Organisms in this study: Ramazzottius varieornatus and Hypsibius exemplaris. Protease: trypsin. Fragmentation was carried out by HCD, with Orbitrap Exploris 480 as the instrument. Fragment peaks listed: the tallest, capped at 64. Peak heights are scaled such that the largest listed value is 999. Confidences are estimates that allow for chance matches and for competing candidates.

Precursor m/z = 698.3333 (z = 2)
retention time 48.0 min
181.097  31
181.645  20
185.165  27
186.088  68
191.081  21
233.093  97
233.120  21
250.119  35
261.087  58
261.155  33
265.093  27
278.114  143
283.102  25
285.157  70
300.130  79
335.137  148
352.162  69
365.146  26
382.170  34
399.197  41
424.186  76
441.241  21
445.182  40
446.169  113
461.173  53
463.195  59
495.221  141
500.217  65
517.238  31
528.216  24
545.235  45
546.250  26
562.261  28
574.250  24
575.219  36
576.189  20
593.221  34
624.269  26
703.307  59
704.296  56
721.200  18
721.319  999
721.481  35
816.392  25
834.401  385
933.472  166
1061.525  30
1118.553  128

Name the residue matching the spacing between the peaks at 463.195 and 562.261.
The two peaks differ by 99.066; this matches valine (V), residue mass 99.068.

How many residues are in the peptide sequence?
The peptide is 12 residues long.

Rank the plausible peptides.
YNGQVLPEAM(diox)NK
Assignment confidence: highly likely
Lower-ranked matches: none close

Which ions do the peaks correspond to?
y2	261.155
y3	424.186
y4	495.221
y5	624.269
y6	721.319
y7	834.401
y8	933.472
y9	1061.525
y10	1118.553
b2	278.114
b3	335.137
b4	463.195
b5	562.261
y6-18	703.307
y6-17	704.296
y6-18^2	352.162
y7-18	816.392
b2-17	261.087
b4-18	445.182
b4-17	446.169
b5-17	545.235
a2	250.119
internal-GQ	186.088
internal-GQV	285.157
internal-NGQ	300.130
internal-NGQV	399.197
internal-PEAM(diox)	461.173

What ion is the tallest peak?
The ion y6 accounts for m/z 721.319: the last 6 residues (PEAMNK), charge 1+.

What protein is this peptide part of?
Vitellogenin (RvY_01073-1, A0A1D1UL42, Ramazzottius varieornatus), residues 1652 to 1663.